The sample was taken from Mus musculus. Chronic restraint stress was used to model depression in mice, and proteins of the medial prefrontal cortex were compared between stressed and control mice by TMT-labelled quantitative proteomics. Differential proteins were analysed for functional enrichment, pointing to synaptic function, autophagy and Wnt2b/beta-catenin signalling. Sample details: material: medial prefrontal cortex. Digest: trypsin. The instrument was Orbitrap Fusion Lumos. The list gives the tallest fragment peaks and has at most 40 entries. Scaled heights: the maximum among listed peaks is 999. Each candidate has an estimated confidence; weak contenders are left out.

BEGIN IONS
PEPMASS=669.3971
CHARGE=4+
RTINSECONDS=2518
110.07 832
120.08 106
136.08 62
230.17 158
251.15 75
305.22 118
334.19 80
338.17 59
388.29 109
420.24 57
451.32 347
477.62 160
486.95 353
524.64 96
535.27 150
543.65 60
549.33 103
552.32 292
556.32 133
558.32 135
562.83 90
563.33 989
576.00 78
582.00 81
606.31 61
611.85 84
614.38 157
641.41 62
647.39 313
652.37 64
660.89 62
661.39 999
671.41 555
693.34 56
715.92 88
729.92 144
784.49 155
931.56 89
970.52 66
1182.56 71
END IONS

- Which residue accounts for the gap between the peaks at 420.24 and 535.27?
  Taking the difference yields 115.03, in agreement with aspartate (D), residue mass 115.03.

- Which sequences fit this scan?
  [+304.2071]-DDASK[+304.2071]PVHLTAFLGYK[+304.2071], probability 90%

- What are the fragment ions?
  110.07 -> immonium H; 120.08 -> immonium F; 136.08 -> immonium Y; 251.15 -> int(HL); 305.22 -> intact tag; 334.19 -> int(PVH); 420.24 -> b1; 451.32 -> y1; 486.95 -> b8+++; 524.64 -> b9+++; 535.27 -> b2; 552.32 -> y7++; 558.32 -> b10+++; 563.33 -> b5++; 582.00 -> b11+++; 606.31 -> b3; 611.85 -> b6++; 614.38 -> y2; 661.39 -> b7++; 671.41 -> y3; 693.34 -> b4; 729.92 -> b8++; 784.49 -> y4; 931.56 -> y5